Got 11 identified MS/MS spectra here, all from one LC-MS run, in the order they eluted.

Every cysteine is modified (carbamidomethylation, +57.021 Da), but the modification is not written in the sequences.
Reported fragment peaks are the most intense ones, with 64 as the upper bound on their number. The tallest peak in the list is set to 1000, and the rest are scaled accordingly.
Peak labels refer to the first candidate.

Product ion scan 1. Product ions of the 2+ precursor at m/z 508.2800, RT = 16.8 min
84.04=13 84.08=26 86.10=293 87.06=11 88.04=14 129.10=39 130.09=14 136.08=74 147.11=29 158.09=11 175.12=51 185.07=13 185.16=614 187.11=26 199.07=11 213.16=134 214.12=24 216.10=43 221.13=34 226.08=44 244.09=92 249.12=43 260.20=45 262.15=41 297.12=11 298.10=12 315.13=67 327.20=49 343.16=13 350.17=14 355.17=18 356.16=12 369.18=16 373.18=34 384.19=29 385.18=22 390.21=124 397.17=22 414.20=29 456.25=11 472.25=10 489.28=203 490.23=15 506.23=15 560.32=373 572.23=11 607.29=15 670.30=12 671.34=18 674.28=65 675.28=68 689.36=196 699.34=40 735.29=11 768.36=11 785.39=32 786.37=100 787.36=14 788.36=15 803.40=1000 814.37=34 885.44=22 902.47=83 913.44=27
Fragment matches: y1 +R (175.12), y2 +S (262.15), y3 +Q (390.21), y4 +V (489.28), y5 +A (560.32), y6 +E (689.36), y7 +N (803.40), y8 +V (902.47), b2 +LV (213.16), b3 +N (327.20), b4 +E (456.25), y1-NH3 (158.09), y3-NH3 (373.18), y4-NH3 (472.25), y7-H2O (785.39), y7-NH3 (786.37), y8-NH3 (885.44), a2 (185.16), internal-VN (214.12), internal-QS (216.10), internal-NE-H2O (226.08), internal-NE (244.09), internal-NEA-H2O (297.12), internal-NEA (315.13), internal-VNE (343.16), internal-VNEA (414.20), immonium E-H2O (84.04), immonium L/I (86.10), immonium N (87.06)
First choice: LVNEAVQSR - 0.99
Intensity explained: 81%

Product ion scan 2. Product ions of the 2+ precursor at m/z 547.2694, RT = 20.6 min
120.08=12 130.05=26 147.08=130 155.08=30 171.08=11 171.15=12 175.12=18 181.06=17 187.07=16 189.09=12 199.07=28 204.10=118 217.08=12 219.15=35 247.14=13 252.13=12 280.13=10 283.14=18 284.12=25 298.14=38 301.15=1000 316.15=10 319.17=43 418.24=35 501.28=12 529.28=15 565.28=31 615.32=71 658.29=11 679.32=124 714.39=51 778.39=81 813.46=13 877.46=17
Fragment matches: y1 +R (175.12), y3 +GS (319.17), y4 +V (418.24), y5 +M(+15.99) (565.28), y5++ (283.14), y6 +N (679.32), y7 +V (778.39), y8 +V (877.46), b2 +ES (217.08), b3 +V (316.15), y5-CH4SO (501.28), y6-CH4SO (615.32), y7-CH4SO (714.39), y8-CH4SO (813.46), b2-H2O (199.07), b3-H2O (298.14), b6-H2O (658.29), a2 (189.09)
First choice: ESVVNM(+15.99)VGSR - 0.99
Intensity explained: 30%

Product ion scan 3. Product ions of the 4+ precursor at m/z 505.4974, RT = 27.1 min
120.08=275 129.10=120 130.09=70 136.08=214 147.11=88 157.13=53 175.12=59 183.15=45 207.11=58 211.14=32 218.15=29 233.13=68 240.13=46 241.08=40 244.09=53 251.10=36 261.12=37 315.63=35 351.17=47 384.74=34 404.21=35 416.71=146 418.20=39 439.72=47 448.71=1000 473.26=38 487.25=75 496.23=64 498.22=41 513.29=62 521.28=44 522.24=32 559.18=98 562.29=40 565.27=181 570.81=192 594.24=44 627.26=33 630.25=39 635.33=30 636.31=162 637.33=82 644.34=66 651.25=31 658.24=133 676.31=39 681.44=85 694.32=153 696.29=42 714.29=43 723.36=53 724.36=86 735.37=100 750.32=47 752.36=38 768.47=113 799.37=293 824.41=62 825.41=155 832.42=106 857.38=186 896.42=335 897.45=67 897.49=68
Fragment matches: y1 +K (147.11), y2 +A (218.15), y6 (681.44), y7 +S (768.47), y7++ (384.74), y9++ +QE (513.29), y10++ +D (570.81), y11++ +F (644.34), y1-H2O (129.10), y1-NH3 (130.09), y10-NH3++ (562.29), y11-H2O++ (635.33), b2-H2O (240.13), b4-H2O (498.22), b5-H2O (627.26), b6-H2O (714.29), immonium F (120.08)
First choice: EKEEESFDQESPRPIAK - 0.99
Intensity explained: 22%

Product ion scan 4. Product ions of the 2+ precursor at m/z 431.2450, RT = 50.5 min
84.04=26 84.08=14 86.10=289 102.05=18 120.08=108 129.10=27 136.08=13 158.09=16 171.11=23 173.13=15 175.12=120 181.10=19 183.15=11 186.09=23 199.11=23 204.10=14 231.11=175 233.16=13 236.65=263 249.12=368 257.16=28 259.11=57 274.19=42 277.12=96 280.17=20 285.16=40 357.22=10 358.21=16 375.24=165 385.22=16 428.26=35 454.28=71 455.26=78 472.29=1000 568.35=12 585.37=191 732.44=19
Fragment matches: y1 +R (175.12), y2 +V (274.19), y3 +T (375.24), y4 +P (472.29), y4++ (236.65), y5 +L (585.37), y6 +F (732.44), b2 +EF (277.12), y1-NH3 (158.09), y2-NH3 (257.16), y3-H2O (357.22), y3-NH3 (358.21), y4-H2O (454.28), y4-NH3 (455.26), y5-NH3 (568.35), b2-H2O (259.11), a1 (102.05), a2 (249.12), internal-PT-CO (171.11), internal-PT-H2O (181.10), internal-PT (199.11), immonium E-H2O (84.04), immonium L/I (86.10), immonium F (120.08)
First choice: EFLPTVR - 0.99
Intensity explained: 88%

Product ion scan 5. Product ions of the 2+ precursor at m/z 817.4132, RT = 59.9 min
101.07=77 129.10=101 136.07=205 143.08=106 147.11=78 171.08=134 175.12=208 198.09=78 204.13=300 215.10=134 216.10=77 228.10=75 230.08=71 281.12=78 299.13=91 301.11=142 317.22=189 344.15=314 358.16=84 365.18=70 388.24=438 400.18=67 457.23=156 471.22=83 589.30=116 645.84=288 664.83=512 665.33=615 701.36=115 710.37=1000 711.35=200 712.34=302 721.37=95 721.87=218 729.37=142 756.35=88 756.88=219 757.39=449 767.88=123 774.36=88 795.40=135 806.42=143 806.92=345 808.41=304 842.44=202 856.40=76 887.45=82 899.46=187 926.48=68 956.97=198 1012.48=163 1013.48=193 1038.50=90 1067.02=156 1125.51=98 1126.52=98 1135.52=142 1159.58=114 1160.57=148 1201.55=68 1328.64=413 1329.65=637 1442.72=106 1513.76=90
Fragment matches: y1 +R (175.12), y3 +GR (388.24), y6 +PED (729.37), y7 +I (842.44), y10++ +FST (589.30), y11++ +L (645.84), y12++ +E (710.37), y13++ +D (767.88), b2 +VD (215.10), b3 +E (344.15), b4 +L (457.23), y6-H2O (711.35), y6-NH3 (712.34), y8-NH3 (926.48), y10-H2O (1159.58), y10-NH3 (1160.57), y12-H2O++ (701.36), b7-H2O (774.36), b8-H2O (887.45), prec-H2O++ (808.41), internal-DEL (358.16)
First choice: VDELFSTIPEDGRR - 0.99
Intensity explained: 38%

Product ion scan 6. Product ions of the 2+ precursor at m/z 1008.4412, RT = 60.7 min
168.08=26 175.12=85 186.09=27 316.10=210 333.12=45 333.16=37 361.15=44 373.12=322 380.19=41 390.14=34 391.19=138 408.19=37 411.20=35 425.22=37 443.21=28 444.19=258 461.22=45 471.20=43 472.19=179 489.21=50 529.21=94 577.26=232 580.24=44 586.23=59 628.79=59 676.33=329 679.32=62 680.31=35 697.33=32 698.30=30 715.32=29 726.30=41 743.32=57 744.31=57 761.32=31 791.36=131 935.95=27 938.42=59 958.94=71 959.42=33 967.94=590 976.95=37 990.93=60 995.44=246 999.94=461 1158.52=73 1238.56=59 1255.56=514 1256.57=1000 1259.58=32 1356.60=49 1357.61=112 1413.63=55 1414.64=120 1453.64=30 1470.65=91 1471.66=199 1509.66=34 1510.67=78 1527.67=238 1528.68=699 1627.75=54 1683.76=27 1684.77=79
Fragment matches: y1 +R (175.12), y3 +SE (391.19), y5 +GE (577.26), y6 +V (676.33), y7 +D (791.36), y8 +F (938.42), y9 +G (995.44), y10 +Y (1158.52), y11 +P (1255.56), y13 +GT (1413.63), y14 +G (1470.65), y15 +G (1527.67), y17 +GV (1683.76), b2 +QG (186.09), b3 +M(+15.99) (333.12), b4 +G (390.14), b5 +V (489.21), b9 (761.32), y14-NH3 (1453.64), y15-H2O (1509.66), b2-H2O (168.08), b3-NH3 (316.10), b4-NH3 (373.12), b5-CH4SO (425.22), b5-H2O (471.20), b5-NH3 (472.19), b6-NH3 (529.21), b7-NH3 (586.23), b9-CH4SO (697.33), b9-H2O (743.32), a5 (461.22), prec-NH3++ (999.94), internal-GM(+15.99)GV (361.15), internal-PYGFD (580.24)
First choice: QGM(+15.99)GVGGGTPYGFDVGESER - 0.99
Intensity explained: 50%

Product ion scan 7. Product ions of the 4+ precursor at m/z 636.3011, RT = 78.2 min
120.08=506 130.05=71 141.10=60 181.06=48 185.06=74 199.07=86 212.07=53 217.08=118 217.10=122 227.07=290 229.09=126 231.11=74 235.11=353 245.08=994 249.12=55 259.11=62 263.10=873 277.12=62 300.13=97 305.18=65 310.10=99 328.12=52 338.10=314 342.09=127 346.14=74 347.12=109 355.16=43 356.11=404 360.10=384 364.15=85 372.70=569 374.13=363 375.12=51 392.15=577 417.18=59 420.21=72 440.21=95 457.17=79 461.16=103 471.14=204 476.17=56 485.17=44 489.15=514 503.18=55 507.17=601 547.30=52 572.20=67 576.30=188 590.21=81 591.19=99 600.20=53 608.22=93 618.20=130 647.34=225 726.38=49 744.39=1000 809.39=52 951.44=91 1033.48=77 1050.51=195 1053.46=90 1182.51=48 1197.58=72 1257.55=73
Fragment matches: y3 +ASK (305.18), y4 +D (420.21), y6 +GV (576.30), y7 +A (647.34), y8 +P (744.39), y8++ (372.70), b2 +NN (229.09), b3 +A (300.13), b9 (951.44), b10 +V (1050.51), b11 +F (1197.58), y8-H2O (726.38), b2-NH3 (212.07), b10-NH3 (1033.48), internal-DED-H2O (342.09), internal-DED (360.10), internal-FDE (392.15), internal-PAGVD (440.21), internal-FDED (507.17), internal-PHNVV (547.30), immonium F (120.08)
First choice: NNAGFPHNVVFDEDEIPAGVDASK - 0.90
Intensity explained: 43%

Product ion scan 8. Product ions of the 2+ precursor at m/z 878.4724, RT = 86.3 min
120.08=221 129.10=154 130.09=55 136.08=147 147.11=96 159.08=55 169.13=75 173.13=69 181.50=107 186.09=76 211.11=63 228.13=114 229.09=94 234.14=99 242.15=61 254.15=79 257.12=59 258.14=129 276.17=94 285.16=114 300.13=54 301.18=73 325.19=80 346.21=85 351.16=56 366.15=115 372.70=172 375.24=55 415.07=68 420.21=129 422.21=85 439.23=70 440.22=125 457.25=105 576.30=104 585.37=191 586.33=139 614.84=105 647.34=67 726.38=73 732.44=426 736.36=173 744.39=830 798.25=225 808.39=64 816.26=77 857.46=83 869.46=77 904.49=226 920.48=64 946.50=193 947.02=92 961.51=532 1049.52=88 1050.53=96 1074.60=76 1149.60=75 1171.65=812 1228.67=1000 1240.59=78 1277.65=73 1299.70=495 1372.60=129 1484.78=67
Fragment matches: y2 +TR (276.17), y3 +V (375.24), y5 +PL (585.37), y6 +F (732.44), y8 +GD (904.49), y9 +G (961.51), y10 +L (1074.60), y11 +P (1171.65), y11++ (586.33), y12 +G (1228.67), y12++ (614.84), y13 +A (1299.70), y15 +GQ (1484.78), b2 +AS (159.08), b5 +IGQ (457.25), b3-H2O (254.15), b5-H2O (439.23), b5-NH3 (440.22), prec-H2O++ (869.46), internal-GQ (186.09), internal-LGG (228.13), internal-GQA (257.12), internal-SIG (258.14), internal-GPLG (325.19), immonium F (120.08)
First choice: ASIGQAGPLGGDFPLVTR - 0.99
Intensity explained: 54%

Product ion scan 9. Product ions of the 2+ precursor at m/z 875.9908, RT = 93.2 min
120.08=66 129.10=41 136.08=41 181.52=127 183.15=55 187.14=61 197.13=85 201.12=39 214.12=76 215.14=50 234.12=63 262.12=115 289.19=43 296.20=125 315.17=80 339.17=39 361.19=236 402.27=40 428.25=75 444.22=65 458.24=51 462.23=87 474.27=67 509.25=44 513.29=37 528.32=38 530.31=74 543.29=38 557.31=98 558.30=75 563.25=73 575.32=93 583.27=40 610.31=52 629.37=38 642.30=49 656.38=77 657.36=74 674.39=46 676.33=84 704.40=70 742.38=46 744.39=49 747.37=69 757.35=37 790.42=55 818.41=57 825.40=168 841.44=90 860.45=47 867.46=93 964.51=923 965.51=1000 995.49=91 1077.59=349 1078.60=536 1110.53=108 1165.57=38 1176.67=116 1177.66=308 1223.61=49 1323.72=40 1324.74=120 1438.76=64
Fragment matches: y3 +AAK (289.19), y4 +L (402.27), y7 +SSQ (704.40), y8 +Y (867.46), y9 +P (964.51), y10 +L (1077.59), y11 +V (1176.67), y12 +F (1323.72), b2 +LT (215.14), b4 +VN (428.25), b5 +F (575.32), b6 +V (674.39), y1-H2O (129.10), y2-NH3 (201.12), b2-H2O (197.13), b3-H2O (296.20), b5-H2O (557.31), b6-H2O (656.38), b6-NH3 (657.36), a2 (187.14), internal-TVN (315.17), internal-VNF (361.19), internal-TVNF (462.23), internal-NFVL (474.27), internal-PYSSQ (563.25), internal-PYSSQL (676.33), immonium F (120.08), immonium Y (136.08), y9 13C (965.51)
First choice: LTVNFVLPYSSQLAAK - 0.99
Intensity explained: 59%
Looks chimeric with: QINISDAVPTPISSDTPSSIQEIDGISQTTSSSK (4+), giving y5 (509.25), y6 (610.31), b7 (742.38), y8 (825.40), b8 (841.44), y11 (1110.53), y12 (1223.61)

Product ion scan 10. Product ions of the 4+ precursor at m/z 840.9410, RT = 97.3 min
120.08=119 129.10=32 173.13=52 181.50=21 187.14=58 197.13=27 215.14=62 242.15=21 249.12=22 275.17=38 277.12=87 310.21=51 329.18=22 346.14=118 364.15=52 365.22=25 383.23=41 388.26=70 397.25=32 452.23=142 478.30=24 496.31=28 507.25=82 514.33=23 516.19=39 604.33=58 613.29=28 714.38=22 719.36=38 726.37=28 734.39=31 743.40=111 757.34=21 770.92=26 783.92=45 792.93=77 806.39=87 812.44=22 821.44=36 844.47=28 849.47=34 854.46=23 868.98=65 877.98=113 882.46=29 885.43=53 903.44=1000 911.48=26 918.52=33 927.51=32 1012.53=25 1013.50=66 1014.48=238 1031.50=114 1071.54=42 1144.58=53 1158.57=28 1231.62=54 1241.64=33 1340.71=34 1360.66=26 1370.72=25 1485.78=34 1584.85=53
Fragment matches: y3 +GAK (275.17), y4 +L (388.26), y6 +TD (604.33), y7 +D (719.36), y8 +S (806.39), y9 +P (903.44), y9++ (452.23), y10 +Q (1031.50), y11 +I (1144.58), y12 +S (1231.62), y13 +E (1360.66), b2 +IT (215.14), b5 +LSV (514.33), b8 +TQT (844.47), b14 (1485.78), b14++ (743.40), b15 +V (1584.85), b15++ (792.93), b16++ +I (849.47), b17++ +G (877.98), b18++ +V (927.51), y1-H2O (129.10), y9-H2O (885.43), y10-H2O (1013.50), y10-NH3 (1014.48), y10-H2O++ (507.25), b2-H2O (197.13), b3-H2O (310.21), b4-H2O (397.25), b5-H2O (496.31), b14-H2O++ (734.39), b15-H2O++ (783.92), b17-H2O++ (868.98), b18-H2O++ (918.52), a2 (187.14), internal-IQ (242.15), internal-FE-CO (249.12), internal-FE (277.12), internal-VTQ (329.18), internal-FES-H2O (346.14), internal-FES (364.15), internal-PSDTD (516.19), internal-PETGEV (613.29), immonium F (120.08)
First choice: ITLSVTQTKPETGEVIGVFESIQPSDTDLGAK - 0.99
Intensity explained: 86%

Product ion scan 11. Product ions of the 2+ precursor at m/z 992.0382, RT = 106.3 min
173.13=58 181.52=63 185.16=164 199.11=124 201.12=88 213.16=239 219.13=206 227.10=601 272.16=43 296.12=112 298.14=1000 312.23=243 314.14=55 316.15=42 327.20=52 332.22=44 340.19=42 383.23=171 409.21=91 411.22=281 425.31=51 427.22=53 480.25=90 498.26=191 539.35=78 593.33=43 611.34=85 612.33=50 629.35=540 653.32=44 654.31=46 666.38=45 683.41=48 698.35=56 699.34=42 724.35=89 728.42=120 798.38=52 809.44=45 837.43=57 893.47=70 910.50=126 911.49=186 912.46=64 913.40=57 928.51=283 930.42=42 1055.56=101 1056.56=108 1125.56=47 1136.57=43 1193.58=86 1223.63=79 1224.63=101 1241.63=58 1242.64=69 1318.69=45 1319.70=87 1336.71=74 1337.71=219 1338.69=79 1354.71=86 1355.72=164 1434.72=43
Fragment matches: y2 +SI (219.13), y3 +L (332.22), y6 +PEA (629.35), y10 (1055.56), b2 +VI (213.16), b3 +V (312.23), b4 +L (425.31), b5 +N (539.35), b7 +GS (683.41), b10 +SGT (928.51), b13 +PES (1241.63), b14 +L (1354.71), y2-H2O (201.12), y6-H2O (611.34), b7-NH3 (666.38), b9-H2O (809.44), b10-H2O (910.50), b10-NH3 (911.49), b13-H2O (1223.63), b14-H2O (1336.71), b14-NH3 (1337.71), a2 (185.16), internal-TP (199.11), internal-PE (227.10), internal-ALS (272.16), internal-PES-H2O (296.12), internal-PEA (298.14), internal-PES (314.14), internal-VLN (327.20), internal-LPE (340.19), internal-LPEA (411.22), internal-PESL (427.22), internal-PEALS (498.26), y10 13C (1056.56), b13-H2O 13C (1224.63), b13 13C (1242.64)
First choice: VIVLNGSSGTPESLPEALSI - 0.99
Intensity explained: 75%

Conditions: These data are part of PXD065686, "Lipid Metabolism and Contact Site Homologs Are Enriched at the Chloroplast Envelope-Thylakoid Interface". Organism(s): Lathyrus oleraceus. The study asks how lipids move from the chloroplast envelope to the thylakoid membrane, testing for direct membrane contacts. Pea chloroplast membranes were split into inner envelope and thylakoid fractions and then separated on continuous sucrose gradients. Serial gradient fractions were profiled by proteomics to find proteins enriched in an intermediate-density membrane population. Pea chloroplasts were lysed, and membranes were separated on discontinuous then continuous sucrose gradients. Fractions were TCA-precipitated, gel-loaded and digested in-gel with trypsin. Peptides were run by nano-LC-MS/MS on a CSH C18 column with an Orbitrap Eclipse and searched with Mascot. enzyme=trypsin. Instrument | Orbitrap Eclipse.